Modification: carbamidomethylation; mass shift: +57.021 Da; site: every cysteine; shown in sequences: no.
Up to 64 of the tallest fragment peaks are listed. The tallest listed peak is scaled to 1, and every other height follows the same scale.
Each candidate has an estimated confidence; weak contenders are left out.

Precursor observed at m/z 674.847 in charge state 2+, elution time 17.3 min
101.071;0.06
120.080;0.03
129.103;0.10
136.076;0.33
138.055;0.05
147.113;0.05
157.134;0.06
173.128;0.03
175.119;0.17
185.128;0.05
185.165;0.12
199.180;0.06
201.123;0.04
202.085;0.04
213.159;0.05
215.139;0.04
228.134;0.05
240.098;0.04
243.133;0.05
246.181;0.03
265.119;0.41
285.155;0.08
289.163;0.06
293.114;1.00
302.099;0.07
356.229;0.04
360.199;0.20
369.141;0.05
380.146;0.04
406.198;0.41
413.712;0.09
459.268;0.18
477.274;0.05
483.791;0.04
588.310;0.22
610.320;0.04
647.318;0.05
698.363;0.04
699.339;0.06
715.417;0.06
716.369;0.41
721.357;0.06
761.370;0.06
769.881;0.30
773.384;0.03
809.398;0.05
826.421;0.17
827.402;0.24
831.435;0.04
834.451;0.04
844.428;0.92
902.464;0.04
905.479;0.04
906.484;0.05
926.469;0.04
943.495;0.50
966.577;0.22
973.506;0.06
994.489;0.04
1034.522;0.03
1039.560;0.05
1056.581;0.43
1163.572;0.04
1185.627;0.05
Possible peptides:
1. YELVQQEVANR (0.99)
Intensity explained: 75% | Backbone bonds with an ion: 10 of 10 | Source protein: General secretion pathway protein B, putative (VC_2444, Q9KPC8) | Measured neutral mass: 1347.679 Da | Residues whose order the peaks leave open: none
Fragment assignments: immonium Q (101.071), immonium Y (136.076), y1 (175.119), int(LV-CO) (185.165), int(LV) (213.159), int(EL-CO) (215.139), int(VQ) (228.134), int(EL) (243.133), a2 (265.119), int(VAN) (285.155), y2 (289.163), b2 (293.114), y3 (360.199), b3 (406.198), y7-H2O++ (413.712), y4 (459.268), y5 (588.310), y6-H2O (698.363), y6-NH3 (699.339), y6 (716.369), y7-H2O (826.421), y7-NH3 (827.402), y7 (844.428), y8-NH3 (926.469), y8 (943.495), y9-NH3 (1039.560), y9 (1056.581), y10 (1185.627)

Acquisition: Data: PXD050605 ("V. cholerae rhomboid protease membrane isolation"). The material is from Vibrio cholerae O1 biovar El Tor str. N16961. Sample conditions: strain: N16961; material: membrane fraction; fraction: gel band 10. Protein digestion was performed with trypsin. Spectra were acquired on Orbitrap Fusion Lumos.